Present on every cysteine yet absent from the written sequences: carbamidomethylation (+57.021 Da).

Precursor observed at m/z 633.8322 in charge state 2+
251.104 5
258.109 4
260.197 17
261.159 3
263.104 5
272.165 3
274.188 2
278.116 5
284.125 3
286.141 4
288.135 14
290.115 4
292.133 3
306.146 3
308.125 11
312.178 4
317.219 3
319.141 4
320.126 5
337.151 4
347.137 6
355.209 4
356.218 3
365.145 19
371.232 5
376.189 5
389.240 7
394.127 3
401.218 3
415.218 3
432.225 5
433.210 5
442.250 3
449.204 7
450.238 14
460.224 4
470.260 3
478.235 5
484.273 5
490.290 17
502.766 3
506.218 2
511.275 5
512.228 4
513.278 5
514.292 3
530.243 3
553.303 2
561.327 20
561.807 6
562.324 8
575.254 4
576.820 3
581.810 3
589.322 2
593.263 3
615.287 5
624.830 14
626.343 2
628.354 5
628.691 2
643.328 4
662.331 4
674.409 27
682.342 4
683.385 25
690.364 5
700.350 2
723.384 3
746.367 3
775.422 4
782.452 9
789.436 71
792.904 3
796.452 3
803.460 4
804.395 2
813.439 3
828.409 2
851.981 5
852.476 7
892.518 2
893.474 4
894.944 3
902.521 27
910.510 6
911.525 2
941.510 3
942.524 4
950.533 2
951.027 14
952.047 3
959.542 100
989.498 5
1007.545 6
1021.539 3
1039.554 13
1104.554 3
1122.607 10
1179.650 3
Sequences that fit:
1) SGYGLDLATELK (firm, 99%)
Mods: none
Molecular formula: C56H91N13O20
Monoisotopic mass: 1265.6503 Da
Precursor error: -0.4 ppm
Explained intensity: 57%
Cleavages seen: 9 of 11
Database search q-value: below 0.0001
Source protein: Imidazolonepropionase (hutI, Q1D4A5)
Residues: 150-161
Measured neutral mass: 1265.650 Da
Stretches of unproven order: S1-G2, L11-K12
Matched peaks:
260.197	y2
278.116	int GYG
286.141	int GLD
290.115	b3-H2O
308.125	b3
337.151	a4
347.137	b4-H2O
365.145	b4
371.232	y3-H2O
389.240	y3
415.218	int LATE
449.204	int YGLD
450.238	a5
460.224	b5-H2O
478.235	b5
490.290	y4
561.327	y5
561.807	y10²⁺
581.810	y11-NH3²⁺
593.263	b6
624.830	precursor-H2O²⁺
674.409	y6
789.436	y7
902.521	y8
942.524	y9-NH3
959.542	y9
1122.607	y10

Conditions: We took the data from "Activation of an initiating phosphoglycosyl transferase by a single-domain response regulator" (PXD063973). Sample species: Myxococcus xanthus DK 1622. Sample details: strain: DK1622 background; material: cells. Digestion protease: trypsin. How were the spectra acquired? On Orbitrap Exploris 480, using HCD.